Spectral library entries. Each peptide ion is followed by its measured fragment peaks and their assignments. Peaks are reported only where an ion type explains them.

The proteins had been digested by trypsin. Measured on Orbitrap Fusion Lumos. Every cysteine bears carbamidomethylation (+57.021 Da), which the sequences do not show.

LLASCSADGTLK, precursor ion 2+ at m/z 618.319
> 129.102  86 y1-H2O+
> 130.086  21 y1-NH3+
> 131.081  23 int AS-CO
> 133.043  34 Imm-C(cam)
> 147.113  73 y1+
> 157.133  32 int LA-CO
> 159.076  39 int AS
> 185.128  37 int LA
> 199.180  838 a2+
> 220.075  17 int SC-CO
> 227.175  500 b2+
> 248.070  47 int SC
> 254.149  19 int LAS-H2O
> 260.196  41 y2+
> 272.160  17 int LAS
> 298.211  78 b3+
> 301.096  43 int ASC-H2O
> 319.109  20 int ASC
> 361.244  25 y3+
> 400.254  35 y4-H2O+
> 418.265  252 y4+
> 434.134  19 int CSAD
> 533.291  92 y5+
> 604.329  123 y6+
> 673.349  21 y7-H2O+
> 691.362  309 y7+
> 834.366  20 y8-NH3+
> 851.390  324 y8+
> 920.408  50 y9-H2O+
> 938.423  542 y9+
> 991.448  162 y10-H2O+
> 1009.459  1000 y10+
> 1122.547  107 y11+
Match confidence: 99%

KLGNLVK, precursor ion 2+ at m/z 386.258
> 101.107  45 a1+
> 129.102  1000 y1-H2O+
> 130.086  460 y1-NH3+
> 147.112  500 y1+
> 214.191  51 a2+
> 224.175  48 b2-H2O+
> 225.159  52 b2-NH3+
> 246.181  232 y2+
> 285.155  890 int LGN
> 359.266  66 y3+
> 377.741  119 parent-NH3++
> 384.223  133 int GNLV
> 396.223  432 b4-NH3+
> 398.238  269 int LGNL
> 413.251  90 b4+
> 498.339  159 a5+
> 508.326  30 b5-H2O+
> 509.307  364 b5-NH3+
> 526.333  204 b5+
> 530.329  501 y5+
> 597.407  40 a6+
> 608.378  33 b6-NH3+
> 625.396  63 b6+
> 643.412  676 y6+
> 771.506  173 parent+
Match confidence: 99%

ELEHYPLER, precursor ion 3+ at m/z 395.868
> 102.055  103 a1+
> 110.071  424 Imm-H
> 112.087  26 Imm-R-NH3
> 136.075  394 Imm-Y
> 158.092  54 y1-NH3+
> 175.119  451 y1+
> 183.149  71 int PL-CO
> 211.144  40 int PL
> 215.138  141 a2+
> 225.123  32 b2-H2O+
> 239.114  123 int EH-CO
> 243.133  44 b2+
> 249.098  408 int EH-H2O
> 257.652  97 y4++
> 267.108  270 int EH
> 273.134  186 int HY-CO
> 286.150  85 y2-H2O+
> 287.135  78 y2-NH3+
> 301.129  90 int HY
> 304.161  559 y2+
> 340.188  28 int PLE
> 400.218  31 y3-NH3+
> 412.161  55 int EHY-H2O
> 417.245  489 y3+
> 430.172  90 int EHY
> 472.237  25 y7++
> 491.223  665 b4-H2O+
> 496.288  43 y4-H2O+
> 497.274  101 y4-NH3+
> 514.297  1000 y4+
> 654.289  257 b5-H2O+
> 677.360  521 y5+
> 814.418  103 y6+
> 925.450  308 y7-H2O+
Match confidence: 99%

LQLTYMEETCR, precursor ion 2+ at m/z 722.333
> 101.071  21 Imm-Q
> 136.076  113 Imm-Y
> 158.092  21 y1-NH3+
> 175.119  144 y1+
> 187.143  20 int LT-CO
> 197.129  34 int LT-H2O
> 214.154  65 a2+
> 215.138  46 int LT
> 225.123  180 b2-NH3+
> 237.124  29 int TY-CO
> 242.149  700 b2+
> 261.088  30 int ME
> 265.118  29 int TY
> 318.120  38 y2-NH3+
> 325.187  35 int QLT-H2O
> 335.148  27 y2+
> 343.197  23 int QLT
> 355.233  86 b3+
> 419.173  24 y3-NH3+
> 436.196  97 y3+
> 438.268  30 b4-H2O+
> 456.280  17 b4+
> 565.238  137 y4+
> 676.271  17 y5-H2O+
> 694.279  244 y5+
> 825.320  472 y6+
> 988.384  600 y7+
> 1071.423  24 y8-H2O+
> 1072.411  31 y8-NH3+
> 1089.430  827 y8+
> 1184.498  161 y9-H2O+
> 1202.514  1000 y9+
> 1312.562  65 y10-H2O+
> 1313.547  90 y10-NH3+
Match confidence: 99%

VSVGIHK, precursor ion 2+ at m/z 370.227
> 110.071  1000 Imm-H
> 129.102  139 y1-H2O+
> 130.086  71 y1-NH3+
> 147.112  114 y1+
> 159.112  508 a2+
> 169.097  65 b2-H2O+
> 187.107  245 b2+
> 244.128  89 int SVG
> 266.160  488 y2-H2O+
> 284.171  756 y2+
> 308.171  176 int GIH
> 379.244  78 y3-H2O+
> 397.253  56 y3+
> 407.240  98 int VGIH
> 436.264  48 y4-H2O+
> 454.276  426 y4+
> 553.344  359 y5+
> 622.365  61 y6-H2O+
> 640.376  667 y6+
Match confidence: 99%